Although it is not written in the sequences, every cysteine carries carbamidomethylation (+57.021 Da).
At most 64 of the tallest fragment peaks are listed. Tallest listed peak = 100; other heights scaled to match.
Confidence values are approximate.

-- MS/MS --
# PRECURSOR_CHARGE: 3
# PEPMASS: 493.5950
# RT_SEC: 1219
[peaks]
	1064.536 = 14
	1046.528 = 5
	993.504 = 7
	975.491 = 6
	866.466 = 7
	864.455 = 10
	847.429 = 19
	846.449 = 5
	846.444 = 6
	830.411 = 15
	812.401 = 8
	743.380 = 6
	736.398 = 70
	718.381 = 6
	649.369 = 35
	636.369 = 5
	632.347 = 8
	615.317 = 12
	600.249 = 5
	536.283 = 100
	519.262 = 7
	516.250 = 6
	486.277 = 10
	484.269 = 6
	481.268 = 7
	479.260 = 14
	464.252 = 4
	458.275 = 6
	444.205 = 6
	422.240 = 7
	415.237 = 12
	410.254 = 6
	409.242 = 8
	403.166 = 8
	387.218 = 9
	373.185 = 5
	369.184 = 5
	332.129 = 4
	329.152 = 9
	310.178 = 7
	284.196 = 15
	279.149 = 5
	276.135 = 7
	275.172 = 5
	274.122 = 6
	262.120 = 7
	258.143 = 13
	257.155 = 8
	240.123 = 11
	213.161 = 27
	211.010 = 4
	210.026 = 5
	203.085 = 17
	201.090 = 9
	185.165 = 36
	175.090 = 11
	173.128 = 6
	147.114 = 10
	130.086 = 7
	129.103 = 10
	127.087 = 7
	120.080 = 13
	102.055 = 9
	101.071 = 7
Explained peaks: 147.114 y1; 275.172 y2; 422.240 y3; 479.260 y4; 536.283 y5; 649.369 y6; 736.398 y7; 864.455 y8; 993.504 y9; 1064.536 y10; 213.161 b2; 284.196 b3; 415.237 b4; 486.277 b5; 615.317 b6; 743.380 b7; 830.411 b8; 129.103 y1-18; 130.086 y1-17; 258.143 y2-17; 519.262 y5-17; 632.347 y6-17; 718.381 y7-18; 846.449 y8-18; 847.429 y8-17; 975.491 y9-18; 1046.528 y10-18; 812.401 b8-18; 185.165 a2; 175.090 int. AM-28; 203.085 int. AM; 262.120 int. GGF; 274.122 int. AMA; 276.135 int. FQ; 332.129 int. MAE; 403.166 int. AMAE; 101.071 immonium Q; 102.055 immonium E; 120.080 immonium F
Match: LVAMAEQSLGGFQK [0.99]
Molecular formula: C65H107N17O20S
Calculated monoisotopic mass: 1477.7599 Da
Precursor error: +2.2 ppm
Cleavages seen: 12 of 13
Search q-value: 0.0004
Neutral mass: 1477.763 Da
Residues whose order the peaks leave open: L1-V2

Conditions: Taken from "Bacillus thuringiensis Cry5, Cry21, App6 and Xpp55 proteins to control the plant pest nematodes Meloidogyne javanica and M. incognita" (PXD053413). The sample was taken from Bacillus thuringiensis. The peptides result from digestion with trypsin. The experiment used TripleTOF 6600 as its mass spectrometer.